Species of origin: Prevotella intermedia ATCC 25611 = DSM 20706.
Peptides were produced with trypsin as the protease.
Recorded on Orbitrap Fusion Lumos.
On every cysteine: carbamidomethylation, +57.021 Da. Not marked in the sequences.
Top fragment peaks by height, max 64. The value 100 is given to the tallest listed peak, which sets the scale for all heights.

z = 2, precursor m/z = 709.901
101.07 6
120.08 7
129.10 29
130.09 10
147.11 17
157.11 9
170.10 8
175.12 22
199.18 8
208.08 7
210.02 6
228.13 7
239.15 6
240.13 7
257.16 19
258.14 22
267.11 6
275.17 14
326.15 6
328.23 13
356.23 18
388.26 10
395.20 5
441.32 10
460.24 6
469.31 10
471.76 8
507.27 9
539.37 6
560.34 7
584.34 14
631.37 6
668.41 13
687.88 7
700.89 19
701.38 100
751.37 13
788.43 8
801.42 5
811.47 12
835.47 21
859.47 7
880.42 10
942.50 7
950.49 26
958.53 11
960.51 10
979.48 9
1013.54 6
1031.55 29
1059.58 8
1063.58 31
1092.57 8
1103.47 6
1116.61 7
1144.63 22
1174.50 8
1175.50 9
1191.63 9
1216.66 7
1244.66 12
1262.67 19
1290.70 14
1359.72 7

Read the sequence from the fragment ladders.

For precursor m/z 709.901 and charge 2+: neutral mass 1417.787 Da.

Stepping through the y ions from the C-terminus, beginning from water plus a proton (19.018):
y1 147.11: +128.09 = K
y2 275.17: +128.06 = Q
y3 388.26: +113.09 = L/I
y5 560.34: +172.08 = perhaps A + T (order unknown)
y6 631.37: +71.03 = A
y8 835.47: +204.10 = perhaps F + G (order unknown)
y9 950.49: +115.02 = D
y10 1063.58: +113.09 = L/I
y? 1290.70: +227.12 = perhaps A + R, or L/I + N, or Q + V (order unknown)
From the final y ion to the whole peptide (MH+): 128.09 = K

b fragments, read from the N-terminus, starting with one proton (1.007):
b? 257.16: +256.15 = perhaps K + Q (order unknown)
b? 356.23: +99.07 = V
b? 469.31: +113.08 = L/I
b? 584.34: +115.03 = D
b? 788.43: +204.09 = perhaps F + G (order unknown)
b? 859.47: +71.04 = A
b? 960.51: +101.04 = T
b? 1031.55: +71.04 = A
b? 1144.63: +113.08 = L/I
From the final b ion to the whole peptide (MH+ minus water): 256.15 = perhaps K + Q (order unknown)

From b 257.16, y 1290.70 and the neutral mass: 128.06 = perhaps Q, or A + G (order unknown)

That gives K<128.06>VLD<204.09>ATALQK; these steps do not settle the rest. Leu and Ile weigh the same, so both are written L.

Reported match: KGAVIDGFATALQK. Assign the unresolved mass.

128.06 Da is GA, whose residues add up to 128.059.
204.09 Da is GF, whose residues add up to 204.090.
Peptide mass: 1417.793 Da (calculated).

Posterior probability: 99%
Fragment annotation: y1 +K (147.11), y2 +Q (275.17), y3 +L (388.26), y5 +TA (560.34), y6 +A (631.37), y8 +GF (835.47), y9 +D (950.49), y10 +I (1063.58), y13 +GAV (1290.70), b3 +KGA (257.16), b4 +V (356.23), b5 +I (469.31), b6 +D (584.34), b8 +GF (788.43), b9 +A (859.47), b10 +T (960.51), b11 +A (1031.55), b12 +L (1144.63), y1-H2O (129.10), y1-NH3 (130.09), y2-NH3 (258.14), y12-NH3 (1216.66), b3-H2O (239.15), b3-NH3 (240.13), b10-H2O (942.50), b10-H2O^2 (471.76), b11-H2O (1013.54), b11-H2O^2 (507.27), a4 (328.23), a5 (441.32), internal-GAV (228.13), Imm-Q (101.07), Imm-F (120.08)